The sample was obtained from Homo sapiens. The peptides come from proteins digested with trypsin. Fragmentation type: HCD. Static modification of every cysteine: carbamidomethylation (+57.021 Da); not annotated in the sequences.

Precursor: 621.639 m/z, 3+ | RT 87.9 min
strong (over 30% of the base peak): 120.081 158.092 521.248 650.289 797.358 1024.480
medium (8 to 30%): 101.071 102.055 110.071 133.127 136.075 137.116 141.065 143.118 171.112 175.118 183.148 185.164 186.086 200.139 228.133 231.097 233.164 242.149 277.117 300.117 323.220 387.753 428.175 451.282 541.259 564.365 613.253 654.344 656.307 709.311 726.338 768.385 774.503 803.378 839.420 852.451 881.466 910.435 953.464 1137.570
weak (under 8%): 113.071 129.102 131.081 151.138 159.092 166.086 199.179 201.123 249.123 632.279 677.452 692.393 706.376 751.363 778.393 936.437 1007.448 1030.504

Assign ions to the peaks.
- 101.07: imm(Q)
- 102.06: imm(E)
- 120.08: imm(F)
- 158.09: a2+
- 175.12: y1+
- 186.09: b2+
- 200.14: int(IN-CO)
- 228.13: int(IN)
- 242.15: int(QL)
- 249.12: int(FE-CO)
- 277.12: int(FE)
- 300.12: int(PSD)
- 428.18: int(PSDQ)
- 521.25: y4+
- 541.26: int(PSDQL)
- 613.25: b6+
- 632.28: y5-H2O+
- 650.29: y5+
- 654.34: int(PSDQLI)
- 709.31: b7-NH3+
- 726.34: b7+
- 797.36: y6+
- 839.42: b8+
- 910.44: y7+
- 936.44: b9-NH3+
- 953.46: b9+
- 1007.45: y8-NH3+
- 1024.48: y8+
- 1137.57: y9+

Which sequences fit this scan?
NAPSDQLINIFESCVR
P(correct): 99%

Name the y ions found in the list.
y1, y4, y5, y6, y7, y8 and y9.

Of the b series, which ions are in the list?
b2, b6, b7, b8 and b9.

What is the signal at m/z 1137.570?
Peak at m/z 1137.570, assigned y9+: the last 9 residues (INIFESCVR), charge 1+.